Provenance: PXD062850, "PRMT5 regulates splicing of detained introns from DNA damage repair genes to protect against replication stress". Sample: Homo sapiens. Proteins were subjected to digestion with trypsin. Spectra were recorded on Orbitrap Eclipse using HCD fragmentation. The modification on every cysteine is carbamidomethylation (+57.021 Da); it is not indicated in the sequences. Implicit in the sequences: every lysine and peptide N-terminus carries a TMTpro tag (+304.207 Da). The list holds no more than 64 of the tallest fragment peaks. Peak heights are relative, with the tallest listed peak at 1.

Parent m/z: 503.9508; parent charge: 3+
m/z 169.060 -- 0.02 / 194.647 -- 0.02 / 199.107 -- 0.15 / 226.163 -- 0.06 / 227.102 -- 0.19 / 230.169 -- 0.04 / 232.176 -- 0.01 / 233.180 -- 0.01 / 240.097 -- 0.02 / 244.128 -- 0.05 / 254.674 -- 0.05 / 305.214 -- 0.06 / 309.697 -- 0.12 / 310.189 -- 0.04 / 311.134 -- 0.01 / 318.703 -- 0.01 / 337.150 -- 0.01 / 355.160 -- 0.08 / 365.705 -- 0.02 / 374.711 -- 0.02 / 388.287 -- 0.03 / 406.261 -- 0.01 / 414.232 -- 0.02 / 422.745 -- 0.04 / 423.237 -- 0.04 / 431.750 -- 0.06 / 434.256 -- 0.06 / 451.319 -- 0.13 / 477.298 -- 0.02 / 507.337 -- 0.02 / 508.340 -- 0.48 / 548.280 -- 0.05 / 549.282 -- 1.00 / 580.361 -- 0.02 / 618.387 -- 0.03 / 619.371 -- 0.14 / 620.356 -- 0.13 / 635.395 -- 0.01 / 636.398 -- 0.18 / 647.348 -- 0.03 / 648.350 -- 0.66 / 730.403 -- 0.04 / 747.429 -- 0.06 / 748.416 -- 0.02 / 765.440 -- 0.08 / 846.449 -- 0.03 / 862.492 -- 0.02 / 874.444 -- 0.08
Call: EDVPEQGK
Match probability: 99%
Explained intensity: 87%
Bond coverage: 7 of 7
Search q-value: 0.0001
From protein: Putative E3 ubiquitin-protein ligase UBR7 (UBR7, Q8N806)
Position in protein: 238-245
Taxon: Homo sapiens
Residues whose order the peaks leave open: none
Labelled peaks:
m/z 199.11: int PE-CO
m/z 226.16: y1^2
m/z 227.10: int PE
m/z 254.67: y2^2
m/z 305.21: whole tag
m/z 310.19: y3-NH3^2
m/z 318.70: y3^2
m/z 337.15: int PEQ-H2O
m/z 355.16: int PEQ
m/z 374.71: y4-NH3^2
m/z 406.26: a1
m/z 422.75: y5-H2O^2
m/z 423.24: y5-NH3^2
m/z 431.75: y5^2
m/z 434.26: b1
m/z 451.32: y1
m/z 508.34: y2
m/z 549.28: b2
m/z 618.39: y3-H2O
m/z 619.37: y3-NH3
m/z 620.36: a3
m/z 636.40: y3
m/z 648.35: b3
m/z 747.43: y4-H2O
m/z 748.42: y4-NH3
m/z 765.44: y4
m/z 846.45: a5
m/z 862.49: y5
m/z 874.44: b5